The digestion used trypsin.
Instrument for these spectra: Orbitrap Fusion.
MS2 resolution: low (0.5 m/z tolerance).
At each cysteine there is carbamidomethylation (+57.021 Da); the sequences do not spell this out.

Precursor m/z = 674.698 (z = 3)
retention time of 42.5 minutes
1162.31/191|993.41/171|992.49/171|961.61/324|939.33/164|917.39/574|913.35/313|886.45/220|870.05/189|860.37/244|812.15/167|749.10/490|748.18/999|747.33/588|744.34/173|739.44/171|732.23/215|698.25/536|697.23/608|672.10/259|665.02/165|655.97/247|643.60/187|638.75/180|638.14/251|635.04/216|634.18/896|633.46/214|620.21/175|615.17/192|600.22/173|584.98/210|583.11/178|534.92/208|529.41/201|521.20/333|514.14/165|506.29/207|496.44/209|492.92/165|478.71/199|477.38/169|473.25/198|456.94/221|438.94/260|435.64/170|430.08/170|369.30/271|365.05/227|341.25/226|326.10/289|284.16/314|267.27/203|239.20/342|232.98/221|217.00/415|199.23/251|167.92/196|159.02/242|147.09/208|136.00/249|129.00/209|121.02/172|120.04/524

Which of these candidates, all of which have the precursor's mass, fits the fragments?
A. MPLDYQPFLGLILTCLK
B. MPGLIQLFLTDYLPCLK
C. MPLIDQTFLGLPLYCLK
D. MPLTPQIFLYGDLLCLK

It's A: MPLDYQPFLGLILTCLK. The b and y ions that match come to 12 for A, 3 for B, 3 for C and 2 for D.

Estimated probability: 0.99
Peak annotations:
147.09 y1
521.20 y4
634.18 y5
747.33 y6
860.37 y7
917.39 y8
456.94 b4
620.21 b5
748.18 b6
1162.31 b10
129.00 y1-18
638.14 b11(2+) or y11(2+)
120.04 imm. F
136.00 imm. Y
635.04 y5+i
749.10 b6+i